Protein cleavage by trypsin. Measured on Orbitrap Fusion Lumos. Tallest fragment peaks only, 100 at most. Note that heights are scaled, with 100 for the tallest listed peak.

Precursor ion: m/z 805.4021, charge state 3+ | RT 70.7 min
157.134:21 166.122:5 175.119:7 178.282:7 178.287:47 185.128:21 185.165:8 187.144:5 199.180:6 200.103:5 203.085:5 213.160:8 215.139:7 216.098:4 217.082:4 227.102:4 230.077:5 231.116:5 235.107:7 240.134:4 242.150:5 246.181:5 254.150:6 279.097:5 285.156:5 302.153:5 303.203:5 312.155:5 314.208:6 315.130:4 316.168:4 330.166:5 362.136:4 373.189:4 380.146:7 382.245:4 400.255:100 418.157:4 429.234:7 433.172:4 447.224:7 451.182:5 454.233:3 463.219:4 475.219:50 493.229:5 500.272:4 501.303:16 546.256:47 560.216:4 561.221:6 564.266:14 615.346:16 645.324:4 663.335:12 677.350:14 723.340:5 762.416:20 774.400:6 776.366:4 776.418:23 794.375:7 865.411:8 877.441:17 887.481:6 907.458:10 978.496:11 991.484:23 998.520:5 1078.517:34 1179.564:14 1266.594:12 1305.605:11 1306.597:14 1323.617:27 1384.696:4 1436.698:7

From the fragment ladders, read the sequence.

With a charge of 3+, the precursor at m/z 805.4021 amounts to 2413.184 Da as a neutral molecule.

With water plus a proton (19.018) as the starting point, the y ladder from the C-terminus reads:
y2 246.181: +227.163 = a gap, perhaps K + V
y3 303.203: +57.022 = G
y4 400.255: +97.052 = P
y5 501.303: +101.048 = T
y6 615.346: +114.043 = N
y7 762.416: +147.070 = F
y8 877.441: +115.025 = D
y9 991.484: +114.043 = N
y10 1078.517: +87.033 = S
y11 1179.564: +101.047 = T
y12 1266.594: +87.030 = S
y13 1323.617: +57.023 = G
y14 1436.698: +113.081 = L/I
From the end of the y ladder to the whole peptide (MH+): 977.49 = a gap (residues unknown)

b ions in order from the N-terminus, measured from a proton (1.007):
b2 185.128: +184.121 = a gap, perhaps A + L/I
b4 463.219: +278.091 = a gap, perhaps D + Y, or F + M, or M + M(+15.99)
b5 564.266: +101.047 = T
b6 677.350: +113.084 = L/I
b7 776.418: +99.068 = V
b8 907.458: +131.040 = M
b9 978.496: +71.038 = A

These singly charged ions give only part of the sequence: <gap 184.121><gap 278.091>TLVMALGSTSNDFNTPG<gap 227.163>. L is written for L/I.

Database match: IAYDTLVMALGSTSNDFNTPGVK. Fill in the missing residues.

IA weighs 184.121, for the gap of 184.121.
YD weighs 278.090, for the gap of 278.091.
VK weighs 227.163, for the gap of 227.163.
Whole peptide: calculated 2413.184 Da, measured 2413.184.

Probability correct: 99%
Peak identities:
| m/z | ion |
|---|---|
| 246.18 | y2 |
| 303.20 | y3 |
| 400.26 | y4 |
| 501.30 | y5 |
| 615.35 | y6 |
| 762.42 | y7 |
| 877.44 | y8 |
| 991.48 | y9 |
| 1078.52 | y10 |
| 1179.56 | y11 |
| 1266.59 | y12 |
| 1323.62 | y13 |
| 1436.70 | y14 |
| 185.13 | b2 |
| 463.22 | b4 |
| 564.27 | b5 |
| 677.35 | b6 |
| 776.42 | b7 |
| 907.46 | b8 |
| 978.50 | b9 |
| 382.25 | y4-H2O |
| 242.15 | y5-H2O²⁺ |
| 1305.61 | y13-H2O |
| 1306.60 | y13-NH3 |
| 546.26 | b5-H2O |
| 157.13 | a2 |
| 185.17 | LV-CO internal |
| 187.14 | TL-CO internal |
| 203.09 | MA internal |
| 213.16 | LV internal |
| 215.14 | TL internal |
| 216.10 | NT internal |
| 217.08 | DT internal |
| 230.08 | ND internal |
| 231.12 | VM internal |
| 235.11 | AY internal |
| 254.15 | PGV internal |
| 279.10 | YD internal |
| 302.15 | VMA internal |
| 312.16 | DTL-H2O internal |
| 314.21 | TLV internal |
| 316.17 | MAL internal |
| 330.17 | DTL internal |
| 362.14 | YDT-H2O internal |
| 373.19 | MALG internal |
| 380.15 | YDT internal |
| 418.16 | TSND internal |
| 429.23 | DTLV internal |
| 451.18 | AYDT internal |
| 493.23 | YDTL internal |